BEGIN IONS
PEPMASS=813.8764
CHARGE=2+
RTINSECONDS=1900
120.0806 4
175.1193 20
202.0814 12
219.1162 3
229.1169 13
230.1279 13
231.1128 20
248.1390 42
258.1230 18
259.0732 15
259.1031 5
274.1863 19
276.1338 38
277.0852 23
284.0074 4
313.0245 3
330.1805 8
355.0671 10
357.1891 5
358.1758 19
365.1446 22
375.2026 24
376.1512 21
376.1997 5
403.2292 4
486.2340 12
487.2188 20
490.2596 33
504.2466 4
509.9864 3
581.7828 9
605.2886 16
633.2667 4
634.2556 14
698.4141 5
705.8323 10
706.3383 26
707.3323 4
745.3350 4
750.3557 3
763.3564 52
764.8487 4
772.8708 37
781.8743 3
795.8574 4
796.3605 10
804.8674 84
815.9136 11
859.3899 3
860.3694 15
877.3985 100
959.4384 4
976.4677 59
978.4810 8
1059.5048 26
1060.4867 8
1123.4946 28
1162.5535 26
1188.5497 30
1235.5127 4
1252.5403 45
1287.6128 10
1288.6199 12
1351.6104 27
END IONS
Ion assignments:
mz,ion
120.0806,imm(F)
175.1193,y1
229.1169,VE internal
248.1390,a2
258.1230,b2-18
259.0732,EM(ox)-18 internal
259.1031,b2-17
274.1863,y2
276.1338,b2
277.0852,EM(ox) internal
357.1891,b3-18
358.1758,b3-17
375.2026,b3
376.1512,VEM(ox) internal
403.2292,y3
486.2340,b4-18
487.2188,b4-17
490.2596,y4
504.2466,b4
605.2886,y5
633.2667,b5-18
634.2556,b5-17
706.3383,y6
750.3557,b6
763.3564,y7
781.8743,precursor-64(2+)
804.8674,precursor-18(2+)
859.3899,y8-18
860.3694,y8-17
877.3985,y8
959.4384,y9-17
976.4677,y9
1059.5048,y10-64
1123.4946,y10
1188.5497,y11-64
1235.5127,y11-17
1252.5403,y11
1287.6128,y12-64
1288.6199,y12-64 iso1
1351.6104,y12
Best hit: QFVEM(ox)VNGTDSEVR (99%)
Modified residues: oxidation on M5
Calculated mass: 1625.7355 Da
Error: +1.7 ppm
Intensity explained: 79%
Backbone bonds with an ion: 12 of 13
Source protein: Ran-binding protein 10 (RANBP10, Q6VN20)
Order not fixed by the main ion series: Q1-F2

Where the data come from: The sample was obtained from Homo sapiens. Proteins were cut into peptides with trypsin. Note that fragmentation was by HCD.